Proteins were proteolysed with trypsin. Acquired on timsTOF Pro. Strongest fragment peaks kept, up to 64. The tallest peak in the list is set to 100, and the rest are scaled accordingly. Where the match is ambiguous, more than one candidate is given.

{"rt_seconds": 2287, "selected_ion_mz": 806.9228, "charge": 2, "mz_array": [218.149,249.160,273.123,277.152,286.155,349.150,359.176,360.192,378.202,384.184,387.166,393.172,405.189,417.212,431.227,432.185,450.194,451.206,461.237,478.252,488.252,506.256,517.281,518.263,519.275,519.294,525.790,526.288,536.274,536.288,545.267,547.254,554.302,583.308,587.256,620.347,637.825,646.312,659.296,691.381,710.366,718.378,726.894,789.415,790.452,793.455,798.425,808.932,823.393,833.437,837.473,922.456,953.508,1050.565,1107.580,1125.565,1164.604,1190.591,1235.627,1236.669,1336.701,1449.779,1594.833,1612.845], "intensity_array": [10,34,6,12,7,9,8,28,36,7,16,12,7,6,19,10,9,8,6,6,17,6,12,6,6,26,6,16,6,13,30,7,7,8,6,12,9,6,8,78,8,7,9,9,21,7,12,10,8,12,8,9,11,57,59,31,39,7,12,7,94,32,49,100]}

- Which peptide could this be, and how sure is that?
  YLTAGGPYVATGMIAK [firm]

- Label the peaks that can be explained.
  218.149	y2
249.160	a2
277.152	b2
360.192	b3-H2O
378.202	b3
417.212	int(GPYV)
431.227	b4-H2O
488.252	b5-H2O
506.256	b5
517.281	y10-NH3++
519.294	y5
525.790	y10++
545.267	b6-H2O
554.302	y11++
620.347	y6
691.381	y7
790.452	y8
798.425	parent-NH3++
823.393	b8
922.456	b9
953.508	y9
1050.565	y10
1107.580	y11
1164.604	y12
1235.627	y13
1336.701	y14
1449.779	y15
1612.845	parent

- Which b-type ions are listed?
  b2, b3, b5, b8 and b9.

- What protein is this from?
  YicC-family protein (CCNA_01752, A0A0H3C858), residues 88 to 103.

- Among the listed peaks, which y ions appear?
  y2, y5, y6, y7, y8, y9, y10, y11, y12, y13, y14 and y15.

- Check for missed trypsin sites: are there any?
  No missed sites.